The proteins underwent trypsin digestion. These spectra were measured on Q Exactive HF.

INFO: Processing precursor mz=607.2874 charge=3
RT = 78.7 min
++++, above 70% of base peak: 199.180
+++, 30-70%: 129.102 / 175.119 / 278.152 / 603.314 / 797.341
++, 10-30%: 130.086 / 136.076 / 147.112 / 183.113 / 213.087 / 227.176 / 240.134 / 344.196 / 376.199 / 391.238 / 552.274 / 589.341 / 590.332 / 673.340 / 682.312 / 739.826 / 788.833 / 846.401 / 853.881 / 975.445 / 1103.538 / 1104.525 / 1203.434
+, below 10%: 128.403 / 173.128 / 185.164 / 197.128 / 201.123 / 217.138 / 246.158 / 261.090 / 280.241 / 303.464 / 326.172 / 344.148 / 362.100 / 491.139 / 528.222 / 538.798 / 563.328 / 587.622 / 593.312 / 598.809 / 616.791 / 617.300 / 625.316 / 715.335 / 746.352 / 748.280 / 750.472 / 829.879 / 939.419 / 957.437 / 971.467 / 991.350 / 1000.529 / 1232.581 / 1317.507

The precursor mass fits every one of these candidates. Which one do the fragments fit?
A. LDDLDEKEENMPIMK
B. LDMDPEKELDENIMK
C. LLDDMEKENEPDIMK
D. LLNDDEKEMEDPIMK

C, LLDDMEKENEPDIMK. A count of matched b and y ions gives 6 for A, 5 for B, 15 for C and 8 for D.

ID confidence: almost certain, 99%
Peak identities:
| m/z | ion |
|---|---|
| 129.102 | y1-H2O |
| 130.086 | y1-NH3 |
| 147.112 | y1 |
| 199.180 | a2 |
| 213.087 | int. PD |
| 227.176 | b2 |
| 261.090 | int. ME |
| 278.152 | y2 |
| 326.172 | int. PDI |
| 362.100 | int. DDM |
| 391.238 | y3 |
| 491.139 | int. DDME |
| 552.274 | y9 2+ |
| 603.314 | y5 |
| 616.791 | y10 2+ |
| 682.312 | y11 2+ |
| 715.335 | y6-NH3 |
| 739.826 | y12 2+ |
| 788.833 | y13-NH3 2+ |
| 797.341 | y13 2+ |
| 846.401 | y7 |
| 853.881 | y14 2+ |
| 975.445 | y8 |
| 1103.538 | y9 |
| 1232.581 | y10 |